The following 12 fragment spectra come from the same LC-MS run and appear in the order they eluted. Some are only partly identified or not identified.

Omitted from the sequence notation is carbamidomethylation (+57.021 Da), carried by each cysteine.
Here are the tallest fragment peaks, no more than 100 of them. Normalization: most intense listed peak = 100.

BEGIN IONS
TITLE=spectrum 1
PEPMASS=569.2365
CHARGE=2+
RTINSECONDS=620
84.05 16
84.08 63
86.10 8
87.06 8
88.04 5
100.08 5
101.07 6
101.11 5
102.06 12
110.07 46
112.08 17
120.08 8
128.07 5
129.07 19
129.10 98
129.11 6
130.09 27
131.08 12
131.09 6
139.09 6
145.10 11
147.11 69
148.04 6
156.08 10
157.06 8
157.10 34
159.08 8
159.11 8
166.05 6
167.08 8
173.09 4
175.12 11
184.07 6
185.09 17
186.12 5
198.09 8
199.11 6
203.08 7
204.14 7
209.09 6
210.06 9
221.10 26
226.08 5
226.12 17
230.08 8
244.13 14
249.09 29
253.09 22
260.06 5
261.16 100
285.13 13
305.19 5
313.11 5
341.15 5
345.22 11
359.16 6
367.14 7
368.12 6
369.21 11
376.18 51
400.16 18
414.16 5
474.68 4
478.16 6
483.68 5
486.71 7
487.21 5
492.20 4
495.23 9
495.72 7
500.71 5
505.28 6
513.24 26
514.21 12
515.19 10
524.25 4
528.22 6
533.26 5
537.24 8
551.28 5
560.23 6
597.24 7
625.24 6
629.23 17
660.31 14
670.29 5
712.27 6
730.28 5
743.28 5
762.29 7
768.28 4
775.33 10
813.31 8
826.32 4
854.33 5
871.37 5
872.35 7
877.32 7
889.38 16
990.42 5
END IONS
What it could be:
* M(+15.99)TNDFHN(+0.98)NK	very strong, 98%
Explained peaks:
* 84.08 = immonium K-NH3
* 87.06 = immonium N
* 88.04 = immonium D
* 101.11 = immonium K
* 110.07 = immonium H
* 120.08 = immonium F
* 129.10 = y1-H2O+
* 130.09 = y1-NH3+
* 147.11 = y1+
* 185.09 = b2-CH4SO+
* 221.10 = a2+
* 244.13 = y2-NH3+
* 249.09 = b2+
* 261.16 = y2+
* 359.16 = y3-NH3+
* 367.14 = internal-HN(+0.98)N
* 376.18 = y3+
* 400.16 = internal-DFH
* 414.16 = b4-CH4SO+
* 478.16 = b4+
* 486.71 = y8-H2O++
* 487.21 = y8-NH3++
* 495.23 = y4-H2O+
* 495.72 = y8++
* 513.24 = y4+
* 514.21 = internal-NDFH
* 537.24 = precursor-CH4SO++
* 560.23 = precursor-H2O++
* 660.31 = y5+
* 762.29 = b6+
* 775.33 = y6+
* 813.31 = b7-CH4SO+
* 871.37 = y7-H2O+
* 872.35 = y7-NH3+
* 877.32 = b7+
* 889.38 = y7+
* 990.42 = y8+

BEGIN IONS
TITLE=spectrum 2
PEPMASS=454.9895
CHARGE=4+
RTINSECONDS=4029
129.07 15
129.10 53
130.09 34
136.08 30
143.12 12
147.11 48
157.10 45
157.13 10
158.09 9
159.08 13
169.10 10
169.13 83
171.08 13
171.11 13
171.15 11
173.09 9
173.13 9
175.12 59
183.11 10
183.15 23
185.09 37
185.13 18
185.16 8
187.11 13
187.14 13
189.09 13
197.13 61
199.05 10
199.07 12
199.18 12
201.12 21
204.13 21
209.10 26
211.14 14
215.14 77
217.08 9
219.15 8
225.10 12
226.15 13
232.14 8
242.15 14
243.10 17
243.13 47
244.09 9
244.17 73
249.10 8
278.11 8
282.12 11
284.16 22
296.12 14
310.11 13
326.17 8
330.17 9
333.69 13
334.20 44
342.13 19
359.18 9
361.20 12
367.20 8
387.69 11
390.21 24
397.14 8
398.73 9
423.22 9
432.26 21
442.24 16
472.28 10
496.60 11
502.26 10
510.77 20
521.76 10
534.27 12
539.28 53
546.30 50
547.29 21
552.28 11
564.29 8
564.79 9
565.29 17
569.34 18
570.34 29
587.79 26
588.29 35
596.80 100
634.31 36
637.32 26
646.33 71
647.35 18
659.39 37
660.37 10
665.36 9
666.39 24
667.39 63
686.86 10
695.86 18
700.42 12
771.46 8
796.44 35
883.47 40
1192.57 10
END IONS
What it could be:
* IESPVVN(+0.98)GHSHINGSLR	very strong, 99%
Explained peaks:
* 158.09 = y1-NH3+
* 175.12 = y1+
* 215.14 = a2+
* 243.13 = b2+
* 282.12 = internal-GHS
* 284.16 = internal-SPV
* 310.11 = internal-N(+0.98)GH
* 330.17 = b3+
* 390.21 = y7-NH3++
* 397.14 = internal-N(+0.98)GHS
* 398.73 = y7++
* 432.26 = y4+
* 442.24 = y8++
* 496.60 = y14+++
* 502.26 = y9-NH3++
* 510.77 = y9++
* 539.28 = y10++
* 546.30 = y5+
* 587.79 = y11-H2O++
* 588.29 = y11-NH3++
* 596.80 = y11++
* 637.32 = y12-H2O++
* 646.33 = y12++
* 659.39 = y6+
* 686.86 = y13-H2O++
* 695.86 = y13++
* 796.44 = y7+
* 883.47 = y8+
* 1192.57 = y11+

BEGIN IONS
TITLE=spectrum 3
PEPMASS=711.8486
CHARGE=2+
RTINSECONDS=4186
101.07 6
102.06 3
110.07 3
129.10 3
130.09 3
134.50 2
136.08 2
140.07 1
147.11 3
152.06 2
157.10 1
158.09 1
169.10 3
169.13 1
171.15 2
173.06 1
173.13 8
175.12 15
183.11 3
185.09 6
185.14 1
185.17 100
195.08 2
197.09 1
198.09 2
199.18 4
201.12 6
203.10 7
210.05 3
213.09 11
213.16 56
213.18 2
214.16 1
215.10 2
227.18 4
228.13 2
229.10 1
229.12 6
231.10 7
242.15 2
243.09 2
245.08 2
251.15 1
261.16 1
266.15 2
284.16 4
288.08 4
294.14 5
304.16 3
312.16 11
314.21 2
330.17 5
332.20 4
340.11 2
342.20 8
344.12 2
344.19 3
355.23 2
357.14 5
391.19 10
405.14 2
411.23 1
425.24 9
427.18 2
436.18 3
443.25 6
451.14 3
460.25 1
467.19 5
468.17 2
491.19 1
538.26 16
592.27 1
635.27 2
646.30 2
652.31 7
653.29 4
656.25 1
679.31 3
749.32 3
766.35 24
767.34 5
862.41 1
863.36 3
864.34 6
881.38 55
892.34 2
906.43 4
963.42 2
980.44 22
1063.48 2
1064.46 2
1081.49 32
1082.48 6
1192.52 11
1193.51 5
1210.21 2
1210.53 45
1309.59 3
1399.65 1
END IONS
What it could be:
* LVETVN(+0.98)NNFSER	strong, 90%
* LVETVNN(+0.98)NFSER	very weak, 5%
The fragments leave the site open.
Explained peaks for the leading candidate:
* 102.06 = immonium E
* 158.09 = y1-NH3+
* 173.13 = internal-TV-CO
* 175.12 = y1+
* 183.11 = internal-TV-H2O
* 185.17 = a2+
* 201.12 = internal-TV
* 203.10 = internal-ET-CO
* 213.09 = internal-ET-H2O
* 213.16 = b2+
* 215.10 = internal-VN(+0.98)
* 229.12 = internal-VE
* 231.10 = internal-ET
* 304.16 = y2+
* 312.16 = internal-VET-H2O
* 314.21 = a3+
* 330.17 = internal-VET
* 342.20 = b3+
* 344.12 = internal-N(+0.98)NN
* 391.19 = y3+
* 425.24 = b4-H2O+
* 443.25 = b4+
* 491.19 = internal-N(+0.98)NNF
* 538.26 = y4+
* 635.27 = y5-NH3+
* 646.30 = y11-H2O++
* 652.31 = y5+
* 749.32 = y6-NH3+
* 766.35 = y6+
* 863.36 = y7-H2O+
* 881.38 = y7+
* 963.42 = y8-NH3+
* 980.44 = y8+
* 1063.48 = y9-H2O+
* 1064.46 = y9-NH3+
* 1081.49 = y9+
* 1192.52 = y10-H2O+
* 1193.51 = y10-NH3+
* 1210.53 = y10+
* 1309.59 = y11+

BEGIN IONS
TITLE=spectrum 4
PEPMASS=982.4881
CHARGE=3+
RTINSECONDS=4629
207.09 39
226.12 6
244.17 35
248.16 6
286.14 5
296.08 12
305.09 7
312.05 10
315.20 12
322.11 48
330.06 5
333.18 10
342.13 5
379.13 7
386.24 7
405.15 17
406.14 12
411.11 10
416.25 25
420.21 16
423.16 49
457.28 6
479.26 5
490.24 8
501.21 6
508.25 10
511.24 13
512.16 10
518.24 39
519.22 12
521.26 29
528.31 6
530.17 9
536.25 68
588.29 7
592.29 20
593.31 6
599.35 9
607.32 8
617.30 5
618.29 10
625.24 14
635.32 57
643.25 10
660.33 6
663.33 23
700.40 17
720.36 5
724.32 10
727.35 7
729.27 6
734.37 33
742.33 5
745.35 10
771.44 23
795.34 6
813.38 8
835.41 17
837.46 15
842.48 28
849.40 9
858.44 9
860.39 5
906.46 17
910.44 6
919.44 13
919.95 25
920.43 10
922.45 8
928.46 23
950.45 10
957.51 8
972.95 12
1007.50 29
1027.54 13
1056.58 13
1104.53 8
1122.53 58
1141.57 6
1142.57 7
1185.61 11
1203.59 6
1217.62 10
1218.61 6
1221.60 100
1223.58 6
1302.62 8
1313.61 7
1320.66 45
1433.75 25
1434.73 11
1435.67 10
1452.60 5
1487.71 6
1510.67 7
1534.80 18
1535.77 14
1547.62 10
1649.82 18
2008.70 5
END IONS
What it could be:
* TPSPQPHIVVENGTSSGNN(+0.98)GQAATAAAAAPK via the M+1 peak	strong, 85%
Explained peaks:
* 244.17 = y2+
* 286.14 = b3+
* 315.20 = y3+
* 386.24 = y4+
* 457.28 = y5+
* 479.26 = b9++
* 511.24 = b5+
* 528.31 = y6+
* 593.31 = b11++
* 599.35 = y7+
* 700.40 = y8+
* 720.36 = b14-H2O++
* 727.35 = b7-H2O+
* 745.35 = b7+
* 771.44 = y9+
* 842.48 = y10+
* 858.44 = b8+
* 950.45 = b19-H2O++
* 957.51 = b9+
* 1027.54 = y12+
* 1056.58 = b10+
* 1142.57 = y13+
* 1185.61 = b11+
* 1217.62 = y26++
* 1487.71 = y17+

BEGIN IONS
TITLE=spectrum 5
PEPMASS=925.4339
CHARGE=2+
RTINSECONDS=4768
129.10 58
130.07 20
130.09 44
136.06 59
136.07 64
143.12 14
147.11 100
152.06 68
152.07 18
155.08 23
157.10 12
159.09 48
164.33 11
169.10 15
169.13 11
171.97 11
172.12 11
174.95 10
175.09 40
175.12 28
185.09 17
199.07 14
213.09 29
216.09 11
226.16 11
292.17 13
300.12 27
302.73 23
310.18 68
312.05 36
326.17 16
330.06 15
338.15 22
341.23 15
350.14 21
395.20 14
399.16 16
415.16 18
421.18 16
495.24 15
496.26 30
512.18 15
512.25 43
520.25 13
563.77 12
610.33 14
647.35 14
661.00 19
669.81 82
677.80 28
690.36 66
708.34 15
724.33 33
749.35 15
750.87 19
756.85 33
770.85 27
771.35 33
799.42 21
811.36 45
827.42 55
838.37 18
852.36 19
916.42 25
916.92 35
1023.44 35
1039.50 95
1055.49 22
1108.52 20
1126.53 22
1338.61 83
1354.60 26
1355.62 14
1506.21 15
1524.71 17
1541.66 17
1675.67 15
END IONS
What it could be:
* FSDALRHPDSPDW(+15.99)YK	moderate, 75%
Explained peaks:
* 129.10 = y1-H2O+
* 130.09 = y1-NH3+
* 136.07 = immonium Y
* 147.11 = y1+
* 157.10 = internal-SP-CO
* 159.09 = immonium W
* 185.09 = internal-SP
* 213.09 = internal-PD
* 292.17 = y2-H2O+
* 300.12 = internal-PDS
* 310.18 = y2+
* 421.18 = b4+
* 512.25 = y3+
* 520.25 = b9++
* 563.77 = b10++
* 669.81 = b12++
* 690.36 = b6+
* 724.33 = y5+
* 750.87 = y12++
* 770.85 = b13++
* 771.35 = b13++ isotope
* 799.42 = a7+
* 811.36 = y6+
* 827.42 = b7+
* 916.42 = precursor-H2O++
* 916.92 = precursor-NH3++
* 1023.44 = y8+
* 1039.50 = b9+
* 1108.52 = b10-H2O+
* 1126.53 = b10+
* 1338.61 = b12+

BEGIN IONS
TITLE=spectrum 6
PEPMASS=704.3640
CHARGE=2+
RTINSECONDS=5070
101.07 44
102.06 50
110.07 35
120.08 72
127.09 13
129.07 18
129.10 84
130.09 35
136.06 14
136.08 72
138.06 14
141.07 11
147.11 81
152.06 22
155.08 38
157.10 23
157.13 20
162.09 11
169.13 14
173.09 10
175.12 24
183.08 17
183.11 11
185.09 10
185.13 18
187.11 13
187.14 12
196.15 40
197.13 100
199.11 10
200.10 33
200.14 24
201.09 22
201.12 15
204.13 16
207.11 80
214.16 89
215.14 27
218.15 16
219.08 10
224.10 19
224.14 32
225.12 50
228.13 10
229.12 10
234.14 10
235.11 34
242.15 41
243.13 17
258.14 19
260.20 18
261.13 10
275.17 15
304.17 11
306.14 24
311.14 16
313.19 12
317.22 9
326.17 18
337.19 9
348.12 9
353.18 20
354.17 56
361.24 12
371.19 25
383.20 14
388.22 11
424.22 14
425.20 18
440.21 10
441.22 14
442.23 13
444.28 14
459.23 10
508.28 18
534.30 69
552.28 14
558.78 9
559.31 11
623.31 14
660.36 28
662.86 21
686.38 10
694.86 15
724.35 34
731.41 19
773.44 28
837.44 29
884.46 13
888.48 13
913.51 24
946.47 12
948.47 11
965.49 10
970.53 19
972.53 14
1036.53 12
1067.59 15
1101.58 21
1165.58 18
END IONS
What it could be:
* QLEAQLTDM(+15.99)TLK via the M+1 peak	very strong, 99%
Explained peaks:
* 101.07 = a1+
* 102.06 = immonium E
* 129.10 = y1-H2O+
* 130.09 = y1-NH3+
* 147.11 = y1+
* 214.16 = a2+
* 224.14 = b2-H2O+
* 225.12 = b2-NH3+
* 242.15 = b2+
* 260.20 = y2+
* 313.19 = internal-AQL
* 353.18 = b3-H2O+
* 354.17 = b3-NH3+
* 361.24 = y3+
* 371.19 = b3+
* 424.22 = b4-H2O+
* 425.20 = b4-NH3+
* 442.23 = b4+
* 444.28 = y4-CH4SO+
* 508.28 = y4+
* 552.28 = b5-H2O+
* 559.31 = y5-CH4SO+
* 623.31 = y5+
* 660.36 = y6-CH4SO+
* 694.86 = precursor-H2O++
* 724.35 = y6+
* 773.44 = y7-CH4SO+
* 837.44 = y7+
* 948.47 = y8-NH3+
* 965.49 = y8+
* 972.53 = y9-CH4SO+
* 1036.53 = y9+
* 1101.58 = y10-CH4SO+
* 1165.58 = y10+

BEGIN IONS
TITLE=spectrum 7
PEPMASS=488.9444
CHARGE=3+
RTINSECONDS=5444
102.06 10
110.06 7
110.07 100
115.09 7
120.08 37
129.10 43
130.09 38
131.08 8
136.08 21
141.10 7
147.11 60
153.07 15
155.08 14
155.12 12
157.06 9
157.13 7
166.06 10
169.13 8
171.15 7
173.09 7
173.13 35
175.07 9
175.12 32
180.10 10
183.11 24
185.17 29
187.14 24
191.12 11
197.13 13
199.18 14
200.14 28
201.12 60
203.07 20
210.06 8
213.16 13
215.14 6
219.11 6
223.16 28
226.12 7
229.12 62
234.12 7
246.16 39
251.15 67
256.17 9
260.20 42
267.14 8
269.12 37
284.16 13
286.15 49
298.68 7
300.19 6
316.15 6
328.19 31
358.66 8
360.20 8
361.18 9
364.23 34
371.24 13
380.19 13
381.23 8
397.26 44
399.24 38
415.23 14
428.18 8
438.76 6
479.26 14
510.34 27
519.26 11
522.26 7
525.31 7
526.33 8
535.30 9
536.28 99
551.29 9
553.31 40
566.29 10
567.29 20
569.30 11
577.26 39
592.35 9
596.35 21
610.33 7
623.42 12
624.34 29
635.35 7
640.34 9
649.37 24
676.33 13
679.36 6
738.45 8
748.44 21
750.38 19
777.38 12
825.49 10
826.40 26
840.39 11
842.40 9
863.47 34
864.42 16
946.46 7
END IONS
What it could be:
* ERLP(+15.99)GASDIIHIK	moderate, 65%
Explained peaks:
* 102.06 = a1+
* 110.07 = immonium H
* 129.10 = y1-H2O+
* 130.09 = y1-NH3+
* 147.11 = y1+
* 191.12 = b3-H2O++
* 260.20 = y2+
* 269.12 = b2-NH3+
* 284.16 = internal-LP(+15.99)G
* 286.15 = b2+
* 316.15 = internal-SDI
* 364.23 = internal-IIH
* 371.24 = a3+
* 381.23 = b3-H2O+
* 397.26 = y3+
* 399.24 = b3+
* 479.26 = internal-DIIH
* 510.34 = y4+
* 551.29 = b5-H2O+
* 569.30 = b5+
* 623.42 = y5+
* 640.34 = b6+
* 738.45 = y6+
* 825.49 = y7+
* 842.40 = b8+

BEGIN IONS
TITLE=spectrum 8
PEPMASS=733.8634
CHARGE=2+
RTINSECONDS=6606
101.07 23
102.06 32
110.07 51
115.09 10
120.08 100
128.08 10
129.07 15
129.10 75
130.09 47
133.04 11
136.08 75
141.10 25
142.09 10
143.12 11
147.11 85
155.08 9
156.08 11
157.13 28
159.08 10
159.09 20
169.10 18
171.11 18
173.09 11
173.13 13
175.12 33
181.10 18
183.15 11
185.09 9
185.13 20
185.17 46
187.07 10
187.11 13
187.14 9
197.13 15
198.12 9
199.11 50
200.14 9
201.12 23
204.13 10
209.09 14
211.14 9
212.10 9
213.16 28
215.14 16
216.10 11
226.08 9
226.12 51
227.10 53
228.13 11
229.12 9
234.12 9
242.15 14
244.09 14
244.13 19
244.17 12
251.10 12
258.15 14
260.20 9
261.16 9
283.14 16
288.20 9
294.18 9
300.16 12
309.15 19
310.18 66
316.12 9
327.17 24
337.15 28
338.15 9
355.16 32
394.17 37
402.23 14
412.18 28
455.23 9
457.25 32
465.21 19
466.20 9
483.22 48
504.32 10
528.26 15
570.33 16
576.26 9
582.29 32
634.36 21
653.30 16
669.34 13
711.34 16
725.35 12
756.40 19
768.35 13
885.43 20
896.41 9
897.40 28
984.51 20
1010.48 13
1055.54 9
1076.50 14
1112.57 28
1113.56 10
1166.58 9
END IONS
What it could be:
* TFESFVAN(+0.98)LFYK	very weak, 25%
Explained peaks:
* 102.06 = immonium E
* 120.08 = immonium F
* 129.10 = y1-H2O+
* 130.09 = y1-NH3+
* 136.08 = immonium Y
* 147.11 = y1+
* 310.18 = y2+
* 457.25 = y3+
* 570.33 = y4+
* 711.34 = b6+
* 725.35 = precursor-NH3++
* 756.40 = y6+
* 897.40 = b8+
* 1010.48 = b9+

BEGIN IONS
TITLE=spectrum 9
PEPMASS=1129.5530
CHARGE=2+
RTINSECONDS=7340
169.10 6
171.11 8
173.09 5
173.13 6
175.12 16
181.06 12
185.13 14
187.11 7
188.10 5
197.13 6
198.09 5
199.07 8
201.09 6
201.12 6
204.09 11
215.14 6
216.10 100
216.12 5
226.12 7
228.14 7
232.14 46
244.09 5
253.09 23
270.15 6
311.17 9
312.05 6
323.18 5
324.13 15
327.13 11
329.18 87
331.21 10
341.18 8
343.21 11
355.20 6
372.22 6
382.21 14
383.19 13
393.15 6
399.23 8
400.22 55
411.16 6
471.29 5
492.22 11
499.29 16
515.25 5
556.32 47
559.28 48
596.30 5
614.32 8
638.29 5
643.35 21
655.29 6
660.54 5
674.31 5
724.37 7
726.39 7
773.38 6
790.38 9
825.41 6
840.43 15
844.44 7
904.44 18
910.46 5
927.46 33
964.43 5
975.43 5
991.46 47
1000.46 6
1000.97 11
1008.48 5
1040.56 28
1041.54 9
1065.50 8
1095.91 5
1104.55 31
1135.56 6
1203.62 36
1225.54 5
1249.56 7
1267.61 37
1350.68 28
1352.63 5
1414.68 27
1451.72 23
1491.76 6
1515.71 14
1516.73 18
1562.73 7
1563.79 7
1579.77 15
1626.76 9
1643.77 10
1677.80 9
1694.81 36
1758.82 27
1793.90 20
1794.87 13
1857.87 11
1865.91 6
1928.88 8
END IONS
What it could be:
* SQLAVDQTFYLSNM(+15.99)SPQVGR via the M+1 peak	very strong, 99%
Explained peaks:
* 171.11 = internal-AV
* 173.13 = internal-LS-CO
* 175.12 = y1+
* 185.13 = internal-LA
* 188.10 = a2+
* 198.09 = b2-H2O+
* 199.07 = b2-NH3+
* 201.12 = internal-LS
* 216.10 = b2+
* 226.12 = internal-PQ
* 228.14 = internal-QV
* 232.14 = y2+
* 244.09 = internal-DQ
* 311.17 = b3-H2O+
* 329.18 = b3+
* 331.21 = y3+
* 372.22 = a4+
* 382.21 = b4-H2O+
* 383.19 = b4-NH3+
* 399.23 = internal-LAVD
* 400.22 = b4+
* 471.29 = a5+
* 499.29 = b5+
* 556.32 = y5+
* 596.30 = b6-H2O+
* 614.32 = b6+
* 643.35 = y6+
* 724.37 = b7-H2O+
* 726.39 = y7-CH4SO+
* 790.38 = y7+
* 825.41 = b8-H2O+
* 840.43 = y8-CH4SO+
* 904.44 = y8+
* 927.46 = y9-CH4SO+
* 991.46 = y9+
* 1104.55 = y10+
* 1203.62 = y11-CH4SO+
* 1267.61 = y11+
* 1350.68 = y12-CH4SO+
* 1414.68 = y12+
* 1515.71 = y13+
* 1626.76 = y14-NH3+
* 1643.77 = y14+
* 1694.81 = y15-CH4SO+
* 1758.82 = y15+
* 1857.87 = y16+

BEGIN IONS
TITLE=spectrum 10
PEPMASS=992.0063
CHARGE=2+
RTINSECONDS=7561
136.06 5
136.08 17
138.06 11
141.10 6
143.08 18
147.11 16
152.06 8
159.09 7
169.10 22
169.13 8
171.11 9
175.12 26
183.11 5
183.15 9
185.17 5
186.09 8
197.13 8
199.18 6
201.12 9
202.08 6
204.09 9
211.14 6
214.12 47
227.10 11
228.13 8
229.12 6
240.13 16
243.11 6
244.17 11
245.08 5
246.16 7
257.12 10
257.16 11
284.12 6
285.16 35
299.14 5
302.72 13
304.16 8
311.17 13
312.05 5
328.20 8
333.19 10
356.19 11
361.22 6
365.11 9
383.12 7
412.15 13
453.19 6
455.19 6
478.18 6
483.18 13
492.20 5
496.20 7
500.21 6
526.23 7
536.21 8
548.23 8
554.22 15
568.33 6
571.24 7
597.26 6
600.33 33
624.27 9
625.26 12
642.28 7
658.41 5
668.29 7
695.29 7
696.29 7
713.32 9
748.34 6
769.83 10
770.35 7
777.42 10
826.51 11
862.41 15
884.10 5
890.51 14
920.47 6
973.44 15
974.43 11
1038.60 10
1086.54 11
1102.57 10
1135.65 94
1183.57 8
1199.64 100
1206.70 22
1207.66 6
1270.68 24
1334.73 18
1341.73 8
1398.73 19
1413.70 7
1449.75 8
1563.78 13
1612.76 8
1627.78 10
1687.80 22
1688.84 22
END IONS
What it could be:
* AAAAANN(+0.98)GAAPPDLSLM(+15.99)ALAR	weak, 60%
* AAAAAN(+0.98)NGAAPPDLSLM(+15.99)ALAR	very weak, 35%
The fragments leave the site open.
Explained peaks for the leading candidate:
* 143.08 = b2+
* 175.12 = y1+
* 214.12 = b3+
* 240.13 = internal-AAP
* 246.16 = y2+
* 257.12 = internal-AAN
* 257.16 = a4+
* 285.16 = b4+
* 328.20 = a5+
* 356.19 = b5+
* 568.33 = y11-CH4SO++
* 600.33 = y11++
* 624.27 = b8-H2O+
* 625.26 = b8-NH3+
* 642.28 = b8+
* 696.29 = b9-NH3+
* 713.32 = b9+
* 777.42 = y7+
* 826.51 = y8-CH4SO+
* 890.51 = y8+
* 1102.57 = y10+
* 1135.65 = y11-CH4SO+
* 1199.64 = y11+
* 1270.68 = y12+
* 1341.73 = y13+
* 1398.73 = y14+
* 1627.78 = y16+

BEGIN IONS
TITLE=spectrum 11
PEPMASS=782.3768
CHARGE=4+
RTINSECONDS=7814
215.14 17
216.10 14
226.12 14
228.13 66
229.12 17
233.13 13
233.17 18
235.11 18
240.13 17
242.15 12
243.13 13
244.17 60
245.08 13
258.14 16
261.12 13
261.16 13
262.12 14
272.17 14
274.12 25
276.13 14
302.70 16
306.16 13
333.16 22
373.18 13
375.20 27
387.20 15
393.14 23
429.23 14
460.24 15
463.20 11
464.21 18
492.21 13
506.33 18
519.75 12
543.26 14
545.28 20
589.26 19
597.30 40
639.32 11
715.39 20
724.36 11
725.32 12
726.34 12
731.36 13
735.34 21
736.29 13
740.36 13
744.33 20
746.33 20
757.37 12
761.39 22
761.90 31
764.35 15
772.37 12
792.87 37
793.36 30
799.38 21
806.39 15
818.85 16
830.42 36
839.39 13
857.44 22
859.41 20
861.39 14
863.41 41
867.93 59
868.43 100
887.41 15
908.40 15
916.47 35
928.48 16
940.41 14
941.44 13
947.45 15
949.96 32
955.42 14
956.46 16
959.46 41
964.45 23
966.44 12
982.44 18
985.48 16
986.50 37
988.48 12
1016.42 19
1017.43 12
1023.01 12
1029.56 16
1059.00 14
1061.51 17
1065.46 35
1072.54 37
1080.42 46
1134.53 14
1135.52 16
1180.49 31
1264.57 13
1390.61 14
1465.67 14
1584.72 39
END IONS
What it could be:
* RTDSEM(+15.99)SQEPSKEDLEFLEFLHSEPK via the M+2 peak	moderate, 80%
Explained peaks:
* 244.17 = y2+
* 373.18 = b3+
* 429.23 = y7++
* 460.24 = y4+
* 589.26 = b5+
* 597.30 = y5+
* 736.29 = b6+
* 818.85 = b14++
* 857.44 = y7+
* 986.50 = y8+
* 1023.01 = y17++
* 1080.42 = b9+
* 1264.57 = b21++

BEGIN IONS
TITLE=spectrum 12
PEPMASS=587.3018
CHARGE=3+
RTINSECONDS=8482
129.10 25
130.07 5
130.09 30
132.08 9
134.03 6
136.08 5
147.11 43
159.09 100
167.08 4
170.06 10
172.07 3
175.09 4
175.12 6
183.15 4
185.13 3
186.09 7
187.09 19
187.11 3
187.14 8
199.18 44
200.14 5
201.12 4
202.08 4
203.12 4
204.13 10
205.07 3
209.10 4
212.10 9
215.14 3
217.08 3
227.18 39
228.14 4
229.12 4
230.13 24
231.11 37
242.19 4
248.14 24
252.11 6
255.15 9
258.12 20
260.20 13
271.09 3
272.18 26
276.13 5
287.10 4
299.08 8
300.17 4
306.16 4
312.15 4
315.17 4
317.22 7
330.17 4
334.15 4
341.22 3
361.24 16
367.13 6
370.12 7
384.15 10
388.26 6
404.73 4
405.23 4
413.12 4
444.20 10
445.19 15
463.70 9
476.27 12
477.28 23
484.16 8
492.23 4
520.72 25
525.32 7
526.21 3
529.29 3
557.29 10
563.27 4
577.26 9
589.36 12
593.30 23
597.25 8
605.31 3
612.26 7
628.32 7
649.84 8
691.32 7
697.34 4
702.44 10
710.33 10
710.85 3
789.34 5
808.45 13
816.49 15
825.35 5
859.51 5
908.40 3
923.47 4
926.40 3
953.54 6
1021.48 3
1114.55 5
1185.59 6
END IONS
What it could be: no confident match

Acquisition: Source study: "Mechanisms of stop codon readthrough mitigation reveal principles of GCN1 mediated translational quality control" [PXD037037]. Species listed for the study: Caenorhabditis elegans and Homo sapiens. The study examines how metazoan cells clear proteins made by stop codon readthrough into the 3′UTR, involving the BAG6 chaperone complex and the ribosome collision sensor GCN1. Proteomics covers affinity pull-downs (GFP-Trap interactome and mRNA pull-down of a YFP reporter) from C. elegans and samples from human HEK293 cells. Cleaved with trypsin. Fragmentation was carried out by HCD, with Q Exactive HF as the instrument.